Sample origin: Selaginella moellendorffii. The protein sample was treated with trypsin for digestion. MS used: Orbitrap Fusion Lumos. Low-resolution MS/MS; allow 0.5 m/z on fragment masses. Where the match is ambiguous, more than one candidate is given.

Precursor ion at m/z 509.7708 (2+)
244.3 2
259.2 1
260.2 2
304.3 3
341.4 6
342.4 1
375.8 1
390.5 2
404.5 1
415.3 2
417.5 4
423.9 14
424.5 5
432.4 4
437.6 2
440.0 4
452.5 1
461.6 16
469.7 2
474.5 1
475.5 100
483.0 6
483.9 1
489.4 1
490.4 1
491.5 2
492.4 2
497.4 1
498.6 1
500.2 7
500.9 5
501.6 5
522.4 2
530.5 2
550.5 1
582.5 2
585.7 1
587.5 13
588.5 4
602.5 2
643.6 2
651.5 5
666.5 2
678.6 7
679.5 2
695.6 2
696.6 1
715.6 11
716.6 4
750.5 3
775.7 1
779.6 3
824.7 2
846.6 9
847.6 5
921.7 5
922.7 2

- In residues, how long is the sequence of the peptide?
  Its length is 9 residues.

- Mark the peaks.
  y3 (417.5) | y7²⁺ (423.9) | b4 (432.4) | y5 (587.5) | y5 13C (588.5) | y6 (715.6) | y6 13C (716.6) | y7 (846.6) | y7 13C (847.6)

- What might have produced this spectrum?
  TAMQGLIER
Probability correct: 99%

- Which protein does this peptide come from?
  Uncharacterized protein (SELMODRAFT_430669, D8TA45), residues 817 to 825; number of other genes with the same peptide: 3.

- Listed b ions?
  b4.